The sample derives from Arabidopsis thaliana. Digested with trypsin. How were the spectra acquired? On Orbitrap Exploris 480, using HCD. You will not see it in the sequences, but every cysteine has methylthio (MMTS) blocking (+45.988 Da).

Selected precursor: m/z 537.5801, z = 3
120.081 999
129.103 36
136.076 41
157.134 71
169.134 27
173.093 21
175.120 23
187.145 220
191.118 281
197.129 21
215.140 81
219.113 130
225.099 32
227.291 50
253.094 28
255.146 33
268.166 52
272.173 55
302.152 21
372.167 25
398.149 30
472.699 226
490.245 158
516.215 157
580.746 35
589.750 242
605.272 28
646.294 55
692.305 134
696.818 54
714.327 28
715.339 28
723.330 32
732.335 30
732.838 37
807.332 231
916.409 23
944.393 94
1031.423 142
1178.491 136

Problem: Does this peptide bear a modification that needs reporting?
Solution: No modification to report.

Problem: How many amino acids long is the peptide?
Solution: Residue count: 14.

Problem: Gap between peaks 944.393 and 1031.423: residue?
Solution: With a residue mass of 87.032, serine (S) matches the gap of 87.030.

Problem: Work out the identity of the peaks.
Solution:
175.120: y1 +R
272.173: y2 +P
490.245: y4 +SM
605.272: y5 +D
692.305: y6 +S
807.332: y7 +D
944.393: y8 +H
472.699: y8^2
1031.423: y9 +S
516.215: y9^2
1178.491: y10 +F
589.750: y10^2
646.294: y11^2 +I
696.818: y12^2 +T
732.335: y13^2 +A
219.113: b2 +FA
255.146: y2-NH3
580.746: y10-H2O^2
723.330: y13-H2O^2
302.152: b3-H2O
191.118: a2
173.093: internal-AT
187.145: internal-TI-CO
197.129: internal-TI-H2O
215.140: internal-TI
225.099: internal-SH
253.094: internal-HD
372.167: internal-FSH
120.081: imm. F
732.838: y13^2 isotope

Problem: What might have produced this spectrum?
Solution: {"FATIFSHDSDSMPR": "confident"}